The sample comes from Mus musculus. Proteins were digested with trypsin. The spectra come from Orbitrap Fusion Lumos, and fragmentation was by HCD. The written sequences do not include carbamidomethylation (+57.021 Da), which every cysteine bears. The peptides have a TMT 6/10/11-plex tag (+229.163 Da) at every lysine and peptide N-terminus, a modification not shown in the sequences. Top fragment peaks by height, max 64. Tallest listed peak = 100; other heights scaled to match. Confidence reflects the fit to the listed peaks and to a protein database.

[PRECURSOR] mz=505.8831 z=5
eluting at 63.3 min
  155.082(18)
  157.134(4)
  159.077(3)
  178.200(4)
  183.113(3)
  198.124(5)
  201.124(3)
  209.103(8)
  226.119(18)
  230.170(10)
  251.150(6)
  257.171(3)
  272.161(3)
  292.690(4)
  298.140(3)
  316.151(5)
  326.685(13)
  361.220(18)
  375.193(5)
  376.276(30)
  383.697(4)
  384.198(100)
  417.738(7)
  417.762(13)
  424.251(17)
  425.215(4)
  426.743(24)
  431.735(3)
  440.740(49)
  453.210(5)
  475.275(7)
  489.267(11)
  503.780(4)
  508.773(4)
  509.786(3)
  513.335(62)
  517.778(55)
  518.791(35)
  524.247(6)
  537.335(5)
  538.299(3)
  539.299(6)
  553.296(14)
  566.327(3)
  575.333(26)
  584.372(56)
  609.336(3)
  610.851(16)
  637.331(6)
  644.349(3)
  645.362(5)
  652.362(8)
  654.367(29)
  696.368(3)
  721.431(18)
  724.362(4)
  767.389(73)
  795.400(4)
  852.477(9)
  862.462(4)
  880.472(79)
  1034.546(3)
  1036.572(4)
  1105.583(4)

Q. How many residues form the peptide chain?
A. Residues: 20.

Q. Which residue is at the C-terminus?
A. Lysine (K).

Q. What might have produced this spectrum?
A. GHLDDLPGALSALSDLHAHK
Match confidence: firm

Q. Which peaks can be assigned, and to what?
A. 155.08 is PG internal; 159.08 is SA internal; 183.11 is LS-H2O internal; 201.12 is LS internal; 209.10 is HA internal; 226.12 is PGA internal; 230.17 is whole tag; 251.15 is HL internal; 257.17 is y2++; 272.16 is ALS internal; 292.69 is y3++; 298.14 is LSD-H2O internal; 316.15 is LSD internal; 326.69 is b4++; 361.22 is y4++; 375.19 is b5-H2O++; 376.28 is y1+; 384.20 is b5++; 417.76 is y5++; 424.25 is b2+; 431.74 is b6-H2O++; 440.74 is b6++; 453.21 is SDLH internal; 475.28 is y6++; 489.27 is b7++; 508.77 is b8-H2O++; 509.79 is y7-H2O++; 513.34 is y2+; 517.78 is b8++; 518.79 is y7++; 537.34 is b3+; 553.30 is b9++; 566.33 is y8-H2O++; 575.33 is y8++; 584.37 is y3+; 610.85 is y9++; 644.35 is b11-H2O++; 645.36 is y10-H2O++; 652.36 is b4+; 654.37 is y10++; 721.43 is y4+; 767.39 is b5+; 852.48 is a6+; 862.46 is b6-H2O+; 880.47 is b6+; 1034.55 is b8+; 1036.57 is y7+; 1105.58 is b9+

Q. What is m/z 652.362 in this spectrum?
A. m/z 652.362 represents b4+, namely the first 4 residues (GHLD), charge 1+.

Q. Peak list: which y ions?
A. y1, y2, y3, y4, y5, y6, y7, y8, y9 and y10.

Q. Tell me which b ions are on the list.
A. b2, b3, b4, b5, b6, b7, b8 and b9.